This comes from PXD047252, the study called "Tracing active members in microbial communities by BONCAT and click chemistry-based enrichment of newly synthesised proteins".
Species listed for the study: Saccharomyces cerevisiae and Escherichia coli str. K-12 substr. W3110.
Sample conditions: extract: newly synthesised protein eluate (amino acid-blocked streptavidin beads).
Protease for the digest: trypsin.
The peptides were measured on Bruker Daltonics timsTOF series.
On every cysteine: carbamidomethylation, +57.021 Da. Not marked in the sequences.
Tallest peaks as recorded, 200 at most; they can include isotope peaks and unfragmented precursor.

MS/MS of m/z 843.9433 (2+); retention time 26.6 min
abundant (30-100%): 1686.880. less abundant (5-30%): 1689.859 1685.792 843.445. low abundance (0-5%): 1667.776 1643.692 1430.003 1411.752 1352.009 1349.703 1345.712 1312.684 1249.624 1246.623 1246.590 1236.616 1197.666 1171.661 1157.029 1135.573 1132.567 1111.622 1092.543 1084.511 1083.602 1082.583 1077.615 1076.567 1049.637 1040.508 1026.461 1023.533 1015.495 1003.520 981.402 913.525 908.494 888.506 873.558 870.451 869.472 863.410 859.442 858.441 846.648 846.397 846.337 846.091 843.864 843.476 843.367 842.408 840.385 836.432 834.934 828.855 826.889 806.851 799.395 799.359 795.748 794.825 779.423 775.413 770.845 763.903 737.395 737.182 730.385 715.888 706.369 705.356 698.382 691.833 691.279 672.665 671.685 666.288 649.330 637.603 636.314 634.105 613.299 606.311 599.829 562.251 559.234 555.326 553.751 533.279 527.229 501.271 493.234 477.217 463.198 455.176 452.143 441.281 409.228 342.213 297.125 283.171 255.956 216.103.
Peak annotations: 342.213 is b4, 441.281 is b5, 533.279 is b11-NH3 2+, 555.326 is b6, 706.369 is b14 2+, 737.395 is y13 2+, 763.903 is y14-H2O 2+, 775.413 is y7, 799.395 is b8, 834.934 is p-H2O 2+, 888.506 is y8, 1003.520 is y9, 1082.583 is b11, 1132.567 is y10, 1246.623 is y11, 1411.752 is b14
Top candidate: AAAKVNEDLGLLSEEK, 90%
Modified residues: none; Calculated monoisotopic mass: 1685.8836 Da; Precursor mass error: -6.8 ppm; Share of listed intensity explained: 7%; Protein match: Fumarate hydratase class II (fumC, Q8X769); Measured neutral mass: 1685.872 Da; Order taken from the database: G10-L11, L12-E14, E15-K16